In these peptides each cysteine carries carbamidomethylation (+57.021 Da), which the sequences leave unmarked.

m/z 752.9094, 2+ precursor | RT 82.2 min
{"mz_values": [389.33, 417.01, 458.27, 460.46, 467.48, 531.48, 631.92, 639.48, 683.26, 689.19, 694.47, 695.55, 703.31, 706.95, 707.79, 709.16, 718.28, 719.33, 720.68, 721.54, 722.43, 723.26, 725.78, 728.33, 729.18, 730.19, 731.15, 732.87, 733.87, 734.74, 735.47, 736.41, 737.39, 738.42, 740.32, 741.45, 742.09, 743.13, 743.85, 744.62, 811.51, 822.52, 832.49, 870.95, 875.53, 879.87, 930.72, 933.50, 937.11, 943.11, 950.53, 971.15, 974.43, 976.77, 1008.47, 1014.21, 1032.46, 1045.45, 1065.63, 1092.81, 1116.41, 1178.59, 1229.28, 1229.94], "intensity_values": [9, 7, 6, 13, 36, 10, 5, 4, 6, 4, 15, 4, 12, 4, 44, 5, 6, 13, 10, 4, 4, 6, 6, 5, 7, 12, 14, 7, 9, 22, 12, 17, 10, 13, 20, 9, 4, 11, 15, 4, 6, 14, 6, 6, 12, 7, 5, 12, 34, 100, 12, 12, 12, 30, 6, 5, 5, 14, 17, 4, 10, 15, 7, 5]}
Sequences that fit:
- GAVVIDQGAYAALTR (confidence 0.99)
Modified residues: none
Chemical formula: C66H109N19O21
Theoretical neutral mass: 1503.8045 Da
Mass error: -0.2 ppm
Intensity explained: 29%
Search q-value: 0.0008
Observed mass: 1503.804 Da
Assigned peaks:
  389.33 y3
  460.46 y4
  531.48 y5
  694.47 y6
  822.52 y8
  950.53 y9
  1065.63 y10
  1178.59 y11
  639.48 y12 2+
  683.26 b7
  740.32 b8
  811.51 b9
  974.43 b10
  1045.45 b11
  1116.41 b12
  933.50 y9-NH3
  722.43 b8-H2O
  723.26 b8-NH3
  743.85 p-H2O 2+
  695.55 y6 M+1
  741.45 b8 M+1

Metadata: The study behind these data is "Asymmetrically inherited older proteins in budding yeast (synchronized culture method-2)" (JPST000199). In terms of species, the sample is from Saccharomyces cerevisiae. Conditions of this sample: run type: fraction series; material: daughter cells; time: one synchronized cell cycle from virgin G1 cells; fraction: 11. Protease for the digest: trypsin. Recorded on LTQ Orbitrap. Fragment masses are of low resolution, good to about 0.5 m/z.